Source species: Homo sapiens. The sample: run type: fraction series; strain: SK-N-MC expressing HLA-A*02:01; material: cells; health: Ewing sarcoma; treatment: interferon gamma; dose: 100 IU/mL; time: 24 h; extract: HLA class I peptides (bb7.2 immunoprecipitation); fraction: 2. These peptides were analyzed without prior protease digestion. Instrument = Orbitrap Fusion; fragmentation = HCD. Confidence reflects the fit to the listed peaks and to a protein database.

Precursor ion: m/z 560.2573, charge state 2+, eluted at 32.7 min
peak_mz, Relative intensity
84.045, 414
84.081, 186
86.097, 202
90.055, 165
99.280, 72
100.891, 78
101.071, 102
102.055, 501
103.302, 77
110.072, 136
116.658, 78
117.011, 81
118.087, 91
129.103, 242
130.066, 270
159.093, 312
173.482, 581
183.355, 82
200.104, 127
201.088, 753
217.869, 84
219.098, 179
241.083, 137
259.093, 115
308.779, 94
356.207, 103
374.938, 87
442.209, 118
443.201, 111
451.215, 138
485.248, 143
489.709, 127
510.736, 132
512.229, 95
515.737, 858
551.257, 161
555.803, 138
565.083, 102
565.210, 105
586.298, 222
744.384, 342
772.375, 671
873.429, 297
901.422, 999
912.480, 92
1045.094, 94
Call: AQRETWEEA
Confidence: 0.99
Elemental formula: C47H70N14O18
Theoretical neutral mass: 1118.4993 Da
Precursor error: +0.7 ppm
Intensity explained: 67%
Cleavages seen: 7 of 8
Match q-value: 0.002
Protein match: Nucleotide triphosphate diphosphatase NUDT15 (NUDT15, Q9NV35)
Taxon: Homo sapiens
Stretches of unproven order: A1-Q2
Fragment matches:
90.055  y1
219.098  y2
200.104  b2
356.207  b3
485.248  b4
586.298  b5
772.375  b6
901.422  b7
451.215  b7^2
515.737  b8^2
201.088  y2-H2O
442.209  b7-H2O^2
744.384  a6
873.429  a7
551.257  precursor-H2O^2
241.083  int(EE-H2O)
259.093  int(EE)
84.045  immonium E-H2O
101.071  immonium Q
102.055  immonium E
159.093  immonium W